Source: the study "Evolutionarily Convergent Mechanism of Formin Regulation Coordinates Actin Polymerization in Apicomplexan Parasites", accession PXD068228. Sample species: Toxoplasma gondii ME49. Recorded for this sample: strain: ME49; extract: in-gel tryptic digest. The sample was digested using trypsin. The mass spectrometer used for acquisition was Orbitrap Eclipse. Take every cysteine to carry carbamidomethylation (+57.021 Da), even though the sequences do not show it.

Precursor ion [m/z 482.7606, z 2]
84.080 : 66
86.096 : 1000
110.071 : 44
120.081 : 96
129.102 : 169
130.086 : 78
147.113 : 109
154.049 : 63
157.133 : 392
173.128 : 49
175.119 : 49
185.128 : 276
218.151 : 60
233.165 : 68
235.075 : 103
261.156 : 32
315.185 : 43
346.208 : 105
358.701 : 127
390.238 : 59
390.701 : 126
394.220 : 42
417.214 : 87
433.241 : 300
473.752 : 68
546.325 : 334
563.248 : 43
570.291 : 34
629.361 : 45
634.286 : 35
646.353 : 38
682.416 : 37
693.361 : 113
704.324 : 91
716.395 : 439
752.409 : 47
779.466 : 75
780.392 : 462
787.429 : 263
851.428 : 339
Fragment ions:
- 147.11: y1 +K
- 218.15: y2 +A
- 346.21: y4 +GA
- 433.24: y5 +S
- 546.33: y6 +I
- 693.36: y7 +M(ox)
- 780.39: y8 +S
- 390.70: y8 2+
- 851.43: y9 +A
- 185.13: b2 +IA
- 129.10: y1-H2O
- 130.09: y1-NH3
- 629.36: y7-CH4SO
- 716.40: y8-CH4SO
- 358.70: y8-CH4SO 2+
- 787.43: y9-CH4SO
- 417.21: y9-H2O 2+
- 157.13: a2
- 473.75: p-H2O 2+
- 235.08: SM(ox) internal
- 84.08: imm K-NH3
- 86.10: imm L/I
Suggested sequence: IASM(ox)ISGAAK - 99%
Calculated mass: 963.5059 Da
Precursor error: +0.8 ppm
Share of listed intensity explained: 84%
Backbone bonds with an ion: 8 of 9
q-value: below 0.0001
Species: Toxoplasma gondii
Measured neutral mass: 963.507 Da